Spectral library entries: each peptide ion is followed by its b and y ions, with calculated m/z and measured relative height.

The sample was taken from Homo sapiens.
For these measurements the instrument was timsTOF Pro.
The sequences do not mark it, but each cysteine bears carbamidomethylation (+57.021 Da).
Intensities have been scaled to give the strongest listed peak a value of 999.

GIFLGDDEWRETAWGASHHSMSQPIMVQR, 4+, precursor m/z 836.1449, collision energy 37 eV
926.441 999 (y16(2+))
318.181 961 (b3)
769.372 942 (y13(2+))
961.959 763 (y17(2+))
958.514 735 (y8)
743.423 603 (y6)
657.326 565 (y11(2+))
871.482 556 (y7)
533.286 509 (y4)
646.370 424 (y5)
1089.554 377 (y9)
833.401 283 (y15(2+))
1176.586 85 (y10)

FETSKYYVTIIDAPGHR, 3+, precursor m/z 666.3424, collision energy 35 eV
537.289 999 (y5)
383.204 986 (y7(2+))
765.400 960 (y7)
843.425 692 (b15(2+))
560.271 640 (b9(2+))
652.316 525 (y6)
979.532 500 (y9)
369.199 468 (y3)
466.252 378 (y4)
919.420 224 (b7)
878.484 218 (y8)
593.293 122 (b5)
1018.488 64 (b8)

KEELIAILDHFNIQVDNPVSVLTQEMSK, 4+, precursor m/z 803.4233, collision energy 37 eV
494.228 999 (y4)
997.023 999 (b17(2+))
935.487 718 (y8)
712.383 677 (b12(2+))
882.488 645 (b15(2+))
940.002 635 (b16(2+))
723.334 614 (y6)
836.418 614 (y7)
832.954 562 (b14(2+))
1022.519 187 (y9)

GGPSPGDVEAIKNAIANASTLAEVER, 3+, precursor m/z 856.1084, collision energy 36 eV
647.325 999 (b14(2+))
603.310 963 (y5)
703.867 862 (b15(2+))
299.135 855 (b4)
904.473 769 (y8)
532.273 647 (y4)
1089.553 647 (y10)
739.386 618 (b16(2+))
1086.069 611 (y21(2+))
950.510 597 (y18(2+))
1134.595 597 (y22(2+))
568.236 525 (b7)
1178.111 510 (y23(2+))
796.347 496 (b9)
667.305 474 (b8)
850.471 474 (y16(2+))
1196.603 467 (b25(2+))
1057.558 460 (y20(2+))
975.511 446 (y9)
716.394 424 (y6)
980.468 359 (b11)
1160.591 237 (y11)
831.926 216 (b18(2+))
817.441 137 (y7)
1000.045 129 (y19(2+))

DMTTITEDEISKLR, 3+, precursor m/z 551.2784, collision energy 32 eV
430.745 999 (y7(2+))
545.791 808 (y9(2+))
652.856 573 (y11(2+))
503.330 522 (y4)
745.457 509 (y6)
860.484 452 (y7)
616.414 426 (y5)
247.075 414 (b2)
989.526 375 (y8)
1090.574 363 (y9)

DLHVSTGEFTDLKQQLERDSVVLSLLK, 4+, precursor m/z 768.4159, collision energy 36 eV
420.198 999 (b8(2+))
601.770 933 (b11(2+))
992.576 925 (y17(2+))
686.414 720 (y12(2+))
1200.095 713 (b21(2+))
750.443 698 (y13(2+))
493.733 624 (b9(2+))
465.246 543 (b4)
814.473 536 (y14(2+))
366.177 411 (b3)
839.389 316 (b8)
710.347 287 (b7)
986.458 287 (b9)
1371.821 287 (y12)
1043.099 147 (y18(2+))

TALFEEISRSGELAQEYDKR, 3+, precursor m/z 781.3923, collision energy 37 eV
890.945 999 (y15(2+))
891.446 940 (b8)
660.825 813 (b12(2+))
596.304 787 (b11(2+))
303.214 770 (y2)
769.882 762 (y13(2+))
955.466 762 (y16(2+))
1134.579 754 (b10)
355.677 669 (y5(2+))
710.347 610 (y5)
1085.542 584 (y18(2+))
909.442 567 (y7)
1022.527 525 (y8)
804.414 491 (b7)
838.405 474 (y6)
1029.000 466 (y17(2+))
562.287 440 (b5)
691.330 339 (b6)

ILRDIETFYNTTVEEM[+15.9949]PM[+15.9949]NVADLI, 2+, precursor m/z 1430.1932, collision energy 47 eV
1265.652 999 (b10)
1164.527 921 (y10)
1467.748 905 (b12)
988.546 859 (b8)
1293.570 859 (y11)
530.318 843 (y5)
740.430 484 (b6)
1151.609 406 (b9)
1035.485 343 (y9)
1566.816 281 (b13)

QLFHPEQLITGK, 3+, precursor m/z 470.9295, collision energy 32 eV
305.182 999 (y3)
531.350 725 (y5)
418.266 444 (y4)
204.134 403 (y2)
585.319 369 (y10(2+))
623.330 334 (b5)
497.261 292 (b8(2+))
526.277 289 (b4)
752.373 277 (b6)
389.218 251 (b3)
659.409 239 (y6)
788.451 224 (y7)
885.504 205 (y8)
880.431 137 (b7)
993.515 137 (b8)

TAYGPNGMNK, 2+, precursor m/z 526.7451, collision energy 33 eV
392.196 999 (y3)
717.335 979 (y7)
449.218 868 (y4)
261.156 838 (y2)
660.313 605 (y6)
880.398 444 (y8)

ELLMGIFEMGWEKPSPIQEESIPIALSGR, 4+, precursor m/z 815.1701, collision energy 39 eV
713.430 999 (y7)
544.280 495 (b5)
503.294 470 (y5)
755.417 429 (y14(2+))
804.432 425 (b7)
1097.579 420 (y20(2+))
356.218 379 (b3)
1163.099 370 (y21(2+))
616.378 354 (y6)
1301.155 316 (y23(2+))
923.449 291 (b16(2+))
319.172 287 (y3)
1171.632 266 (y11)
1216.579 237 (b21(2+))
831.407 233 (b14(2+))
826.515 204 (y8)
657.364 196 (b6)
913.547 133 (y9)
650.349 42 (y12(2+))
1108.542 42 (b19(2+))
933.475 37 (b8)